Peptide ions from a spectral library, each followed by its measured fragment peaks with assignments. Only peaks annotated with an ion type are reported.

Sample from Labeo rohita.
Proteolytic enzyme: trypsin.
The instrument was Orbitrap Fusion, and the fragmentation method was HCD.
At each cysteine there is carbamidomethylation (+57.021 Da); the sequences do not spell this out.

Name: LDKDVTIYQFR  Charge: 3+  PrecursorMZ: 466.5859
120.079,999 immonium F
136.074,466 immonium Y
158.090,84 y1-NH3+
175.117,534 y1+
201.121,102 a2+
229.116,57 b2+
244.128,54 internal DK
305.157,153 y2-NH3+
322.184,129 y2+
433.218,70 y3-NH3+
450.242,312 y3+
472.236,93 b4+
571.304,58 b5+
613.305,694 y4+
654.342,87 b6-H2O+
672.352,102 b6+
726.386,158 y5+
785.437,82 b7+
Confidence: 0.99

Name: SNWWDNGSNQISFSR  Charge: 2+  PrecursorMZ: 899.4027
120.080,183 immonium F
159.090,999 immonium W
175.118,269 y1+
202.081,347 b2+
262.149,217 y2+
371.132,65 b3-NH3+
388.158,398 b3+
409.216,197 y3+
488.189,62 internal WWD
496.248,545 y4+
609.329,185 y5+
737.383,105 y6+
851.429,111 y7+
938.462,152 y8+
995.480,392 y9+
1109.522,468 y10+
1206.536,90 y11-H2O+
1224.550,862 y11+
1410.624,492 y12+
Confidence: 0.99